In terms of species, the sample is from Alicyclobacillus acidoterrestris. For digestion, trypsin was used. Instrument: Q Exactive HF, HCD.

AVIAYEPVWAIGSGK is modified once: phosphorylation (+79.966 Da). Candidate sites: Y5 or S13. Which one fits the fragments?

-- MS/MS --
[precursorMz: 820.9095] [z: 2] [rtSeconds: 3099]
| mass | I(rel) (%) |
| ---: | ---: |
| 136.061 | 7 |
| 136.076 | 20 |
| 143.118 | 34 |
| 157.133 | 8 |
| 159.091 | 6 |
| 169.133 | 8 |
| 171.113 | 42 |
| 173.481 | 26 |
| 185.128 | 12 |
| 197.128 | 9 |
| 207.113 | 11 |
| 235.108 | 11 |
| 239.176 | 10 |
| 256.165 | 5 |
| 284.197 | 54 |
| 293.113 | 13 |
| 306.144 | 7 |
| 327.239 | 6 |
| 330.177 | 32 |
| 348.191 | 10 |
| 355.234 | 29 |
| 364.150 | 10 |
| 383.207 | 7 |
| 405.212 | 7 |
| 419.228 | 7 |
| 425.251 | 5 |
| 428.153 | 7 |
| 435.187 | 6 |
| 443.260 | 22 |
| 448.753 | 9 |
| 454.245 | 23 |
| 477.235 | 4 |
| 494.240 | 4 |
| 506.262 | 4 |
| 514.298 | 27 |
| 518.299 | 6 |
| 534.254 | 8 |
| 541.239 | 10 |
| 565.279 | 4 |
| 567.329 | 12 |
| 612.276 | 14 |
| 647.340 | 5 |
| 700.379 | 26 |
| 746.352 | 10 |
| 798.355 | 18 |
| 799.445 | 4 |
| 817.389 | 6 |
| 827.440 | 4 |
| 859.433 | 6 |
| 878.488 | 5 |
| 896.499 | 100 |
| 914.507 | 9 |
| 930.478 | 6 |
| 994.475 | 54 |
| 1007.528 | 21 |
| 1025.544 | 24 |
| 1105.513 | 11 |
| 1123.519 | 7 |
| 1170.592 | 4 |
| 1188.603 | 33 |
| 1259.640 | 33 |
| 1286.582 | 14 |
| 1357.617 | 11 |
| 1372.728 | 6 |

The position is S13, as in AVIAYEPVWAIGS(ph)GK. Ion(s) y6 at 612.276, y7 at 798.355 and y9 at 994.475: match for S13, no match for Y5.

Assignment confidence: 99%
Peaks accounted for:
136.076 → imm. Y
143.118 → a2
157.133 → IA-CO internal
159.091 → imm. W
169.133 → PV-CO internal
171.113 → b2
185.128 → IA internal
197.128 → PV internal
207.113 → AY-CO internal
235.108 → AY internal
284.197 → b3
293.113 → YE internal
327.239 → a4
330.177 → y4-H3PO4
348.191 → IAY internal
355.234 → b4
364.150 → AYE internal
383.207 → PVW internal
428.153 → y4
443.260 → y5-H3PO4
448.753 → y9-H3PO4 2+
454.245 → PVWA internal
477.235 → IAYE internal
514.298 → y6-H3PO4
518.299 → b5
541.239 → y5
567.329 → PVWAI internal
612.276 → y6
647.340 → b6
700.379 → y7-H3PO4
798.355 → y7
799.445 → y8-H3PO4
896.499 → y9-H3PO4
994.475 → y9
1025.544 → y10-H3PO4
1105.513 → y10-H2O
1123.519 → y10
1188.603 → y11-H3PO4
1259.640 → y12-H3PO4
1286.582 → y11
1357.617 → y12
1372.728 → y13-H3PO4